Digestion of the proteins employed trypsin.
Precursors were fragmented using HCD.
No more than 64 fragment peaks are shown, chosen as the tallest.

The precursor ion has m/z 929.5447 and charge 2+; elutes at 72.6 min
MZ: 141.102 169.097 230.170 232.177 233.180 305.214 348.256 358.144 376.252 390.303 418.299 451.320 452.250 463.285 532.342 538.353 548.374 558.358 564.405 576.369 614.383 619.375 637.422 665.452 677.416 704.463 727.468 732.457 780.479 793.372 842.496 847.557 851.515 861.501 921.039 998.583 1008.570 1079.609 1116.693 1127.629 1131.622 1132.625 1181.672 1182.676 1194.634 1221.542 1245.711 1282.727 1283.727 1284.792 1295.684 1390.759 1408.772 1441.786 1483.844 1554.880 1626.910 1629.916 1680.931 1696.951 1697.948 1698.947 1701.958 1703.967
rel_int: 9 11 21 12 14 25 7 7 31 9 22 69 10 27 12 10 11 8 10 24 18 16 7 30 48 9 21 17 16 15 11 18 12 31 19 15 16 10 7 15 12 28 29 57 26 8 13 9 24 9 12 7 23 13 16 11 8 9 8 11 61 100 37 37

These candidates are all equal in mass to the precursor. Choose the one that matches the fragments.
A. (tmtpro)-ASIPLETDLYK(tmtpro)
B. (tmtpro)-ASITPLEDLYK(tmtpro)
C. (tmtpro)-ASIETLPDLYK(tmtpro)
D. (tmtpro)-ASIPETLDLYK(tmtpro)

B fits best. A count of matched b and y ions gives 9 for A, 11 for B, 9 for C and 9 for D.

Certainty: near certain, 99%
Annotation:
451.320: y1
614.383: y2
727.468: y3
842.496: y4
1181.672: y7
1282.727: y8
376.252: b1
463.285: b2
576.369: b3
677.416: b4
1131.622: b8
558.358: b3-H2O
998.583: b7-H2O
348.256: a1
548.374: a3
921.039: prec-NH3 2+
305.214: cleaved tag